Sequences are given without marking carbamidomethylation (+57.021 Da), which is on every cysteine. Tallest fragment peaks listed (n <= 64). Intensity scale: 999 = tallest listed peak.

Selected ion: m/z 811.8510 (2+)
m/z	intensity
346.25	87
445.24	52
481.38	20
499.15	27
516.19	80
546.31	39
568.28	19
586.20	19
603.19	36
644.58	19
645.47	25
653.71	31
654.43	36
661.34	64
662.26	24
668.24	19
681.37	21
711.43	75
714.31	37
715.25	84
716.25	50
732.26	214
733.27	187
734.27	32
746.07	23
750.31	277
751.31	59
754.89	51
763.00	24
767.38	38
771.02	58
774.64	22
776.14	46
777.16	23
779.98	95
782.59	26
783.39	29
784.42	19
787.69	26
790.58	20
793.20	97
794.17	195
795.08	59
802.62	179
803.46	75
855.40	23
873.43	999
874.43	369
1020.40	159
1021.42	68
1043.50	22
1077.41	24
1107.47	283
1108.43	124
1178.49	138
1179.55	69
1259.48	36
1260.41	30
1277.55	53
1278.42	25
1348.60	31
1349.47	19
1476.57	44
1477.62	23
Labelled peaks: 346.25 is y3 +AQK; 546.31 is y5 +TV; 661.34 is y6 +D; 873.43 is y8 +PD; 1020.40 is y9 +M[Oxidation]; 1107.47 is y10 +S; 1178.49 is y11 +A; 711.43 is y13^2 +DQ; 754.89 is y14^2 +S; 516.19 is b5; 603.19 is b6 +S; 750.31 is b7 +M[Oxidation]; 1077.41 is b10 +PDD; 1277.55 is b12 +TV; 1348.60 is b13 +A; 1476.57 is b14 +Q; 855.40 is y8-H2O; 499.15 is b5-NH3; 586.20 is b6-NH3; 732.26 is b7-H2O; 1259.48 is b12-H2O; 802.62 is precursor-H2O^2; 662.26 is y6 isotope; 751.31 is b7 isotope; 874.43 is y8 isotope; 1021.42 is y9 isotope; 1108.43 is y10 isotope; 1179.55 is y11 isotope; 1278.42 is b12 isotope; 1349.47 is b13 isotope; 1477.62 is b14 isotope
Candidate sequences:
- NSDQASM[Oxidation]PDDTVAQK: confident, 99%
Modified residues: oxidation on M7
Elemental formula: C63H103N19O29S
Matched intensity: 70%
Bond coverage: 11 of 14
Protein match: Myosin heavy chain, non-muscle (CGI_10008717, K1QXX7)
Location: 138-152
Species: Magallana gigas

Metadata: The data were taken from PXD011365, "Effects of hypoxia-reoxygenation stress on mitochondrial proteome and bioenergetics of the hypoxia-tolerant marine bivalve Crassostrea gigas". Sampled organism(s): Magallana gigas. Sample conditions: material: gill mitochondria; extract: phosphoprotein-enriched mitochondrial proteins. Proteins were subjected to digestion with trypsin. MS2 resolution: low (0.5 m/z tolerance).